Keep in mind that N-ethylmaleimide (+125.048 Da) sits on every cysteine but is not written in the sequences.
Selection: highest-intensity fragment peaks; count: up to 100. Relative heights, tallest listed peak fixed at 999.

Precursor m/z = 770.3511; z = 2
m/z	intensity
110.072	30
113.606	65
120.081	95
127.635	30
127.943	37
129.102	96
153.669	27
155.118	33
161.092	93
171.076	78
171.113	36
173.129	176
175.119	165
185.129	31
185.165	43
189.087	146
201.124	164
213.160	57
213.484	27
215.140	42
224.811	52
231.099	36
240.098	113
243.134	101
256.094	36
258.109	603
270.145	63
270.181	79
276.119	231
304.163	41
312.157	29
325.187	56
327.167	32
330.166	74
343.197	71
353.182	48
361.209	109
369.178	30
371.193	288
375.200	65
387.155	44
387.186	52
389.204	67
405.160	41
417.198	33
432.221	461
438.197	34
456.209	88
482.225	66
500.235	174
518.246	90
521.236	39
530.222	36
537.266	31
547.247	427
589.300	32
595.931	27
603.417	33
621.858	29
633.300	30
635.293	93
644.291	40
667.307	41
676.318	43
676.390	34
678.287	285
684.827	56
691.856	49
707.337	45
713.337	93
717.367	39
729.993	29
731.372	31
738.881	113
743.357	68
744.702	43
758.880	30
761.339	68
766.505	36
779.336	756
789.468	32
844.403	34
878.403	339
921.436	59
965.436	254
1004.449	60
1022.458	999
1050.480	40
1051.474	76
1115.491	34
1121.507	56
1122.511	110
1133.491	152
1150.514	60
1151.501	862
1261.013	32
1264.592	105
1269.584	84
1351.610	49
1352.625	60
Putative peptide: TSSIEGSVTMN[Deamidated]GAER (secure, 99%)
Modifications: deamidation on N11
Theoretical neutral mass: 1538.6883 Da
Precursor error: -0.4 ppm
Share of listed intensity explained: 72%
Cleavages seen: 13 of 14
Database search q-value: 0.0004
Peaks accounted for:
161.092  a2
171.076  b2-H2O
173.129  SI-CO internal
175.119  y1
189.087  b2
201.124  SI internal
215.140  IE-CO internal
243.134  IE internal
258.109  b3-H2O
276.119  b3
304.163  y2
312.157  SIE-H2O internal
330.166  SIE internal
361.209  a4
371.193  b4-H2O
375.200  y3
387.186  SIEG internal
389.204  b4
417.198  SSIE internal
432.221  y4
500.235  b5-H2O
518.246  b5
530.222  y5-NH3
547.247  y5
644.291  b7-H2O
667.307  y13-H2O++
676.318  y13++
678.287  y6
743.357  b8-H2O
779.336  y7
844.403  b9-H2O
878.403  y8
965.436  y9
1004.449  y10-H2O
1022.458  y10
1133.491  y11-H2O
1151.501  y11
1264.592  y12
1351.610  y13
1352.625  y13 M+1

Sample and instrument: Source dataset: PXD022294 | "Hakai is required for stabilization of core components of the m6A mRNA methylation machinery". Biological source: Drosophila melanogaster. Cleaved with trypsin. Peptides were fragmented with HCD and the spectra were recorded on Q Exactive Plus.